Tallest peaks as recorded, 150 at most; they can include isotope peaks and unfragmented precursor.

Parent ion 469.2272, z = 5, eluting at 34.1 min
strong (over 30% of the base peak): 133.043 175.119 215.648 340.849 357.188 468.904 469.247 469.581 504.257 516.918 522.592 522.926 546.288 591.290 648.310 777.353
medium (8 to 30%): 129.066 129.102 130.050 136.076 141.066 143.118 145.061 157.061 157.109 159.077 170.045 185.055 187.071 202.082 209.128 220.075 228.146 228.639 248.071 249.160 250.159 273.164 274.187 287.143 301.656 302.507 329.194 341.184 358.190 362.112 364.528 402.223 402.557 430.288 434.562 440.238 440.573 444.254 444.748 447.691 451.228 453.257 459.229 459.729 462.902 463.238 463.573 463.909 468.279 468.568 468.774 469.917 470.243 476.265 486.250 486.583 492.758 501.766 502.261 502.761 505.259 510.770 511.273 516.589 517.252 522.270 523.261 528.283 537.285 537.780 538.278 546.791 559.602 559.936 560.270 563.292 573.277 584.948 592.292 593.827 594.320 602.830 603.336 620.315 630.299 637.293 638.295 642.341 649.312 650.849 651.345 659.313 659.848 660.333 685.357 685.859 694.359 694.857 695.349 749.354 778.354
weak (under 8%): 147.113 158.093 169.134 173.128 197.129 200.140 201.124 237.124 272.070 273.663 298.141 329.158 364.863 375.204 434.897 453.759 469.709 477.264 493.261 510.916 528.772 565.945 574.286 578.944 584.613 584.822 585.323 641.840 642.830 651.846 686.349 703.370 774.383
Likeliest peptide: RAEFSGEC[Carbamidomethyl]SNLADRGFDRVR
P(correct): 99%
Other candidates: none close
Mods: carbamidomethylation on C8 | Calculated monoisotopic mass: 2341.0982 Da | Precursor error: +0.6 ppm | Matched intensity: 61% | Bond coverage: 17 of 19 | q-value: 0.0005 | Measured neutral mass: 2341.100 Da
Peak assignments: 357.188 b3, 648.310 b6, 504.257 b4, 522.592 y13(3+), 522.926 y13(3+) 13C, 133.043 C(cam) immonium, 215.648 y3(2+), 591.290 b5, 175.119 y1, 777.353 b7, 340.849 y8(3+), 546.288 y9(2+), 187.071 internal-GE, 537.285 y9-18(2+), 537.780 y9-17(2+), 523.261 y13(3+) 13C2, 273.164 y4(2+), 573.277 b5-18, 502.261 y8-17(2+), 476.265 a4, 440.238 y11(3+), 501.766 y8-18(2+), 444.254 y7-18(2+), 649.312 b6 13C, 510.770 y8(2+), 287.143 b5-18(2+), 563.292 a5, 202.082 internal-SN, 159.077 internal-GE-28, 402.223 y10(3+), 364.528 y9(3+), 453.257 y7(2+), 341.184 y8(3+) 13C, 444.748 y7-17(2+), 651.345 y11-17(2+), 620.315 a6, 302.507 y7(3+), 694.359 y12-18(2+), 593.827 y10-18(2+), 505.259 b4 13C, 329.194 a3, 749.354 a7, 602.830 y10(2+), 546.791 y9(2+) 13C, 594.320 y10-17(2+), 274.187 y2, 694.857 y12-18(2+) 13C, 630.299 b6-18, 220.075 internal-C[Carbamidomethyl]S-28, 440.573 y11(3+) 13C, 592.292 b5 13C, 486.250 b4-18, 430.288 y3, 778.354 b7 13C, 659.848 y11(2+), 402.557 y10(3+) 13C, 511.273 y8(2+) 13C, 248.071 internal-C[Carbamidomethyl]S, 538.278 y9-17(2+) 13C, 358.190 b3 13C, 145.061 internal-SG, 650.849 y11-18(2+), 362.112 internal-C[Carbamidomethyl]SN, 584.948 y15(3+) 13C, 502.761 y8-17(2+) 13C, 157.109 y1-18, 228.146 b2, 603.336 y10(2+) 13C, 273.663 y4(2+) 13C, 364.863 y9(3+) 13C, 584.613 y15(3+), 574.286 b5-18 13C, 774.383 y13-18(2+), 651.846 y11-17(2+) 13C, 158.093 y1-17, 453.759 y7(2+) 13C, 703.370 y12(2+), 375.204 y6(2+), 329.158 internal-DRG

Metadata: The sample was sourced from Homo sapiens. The protease here was trypsin. Data were collected with HCD fragmentation on Q Exactive.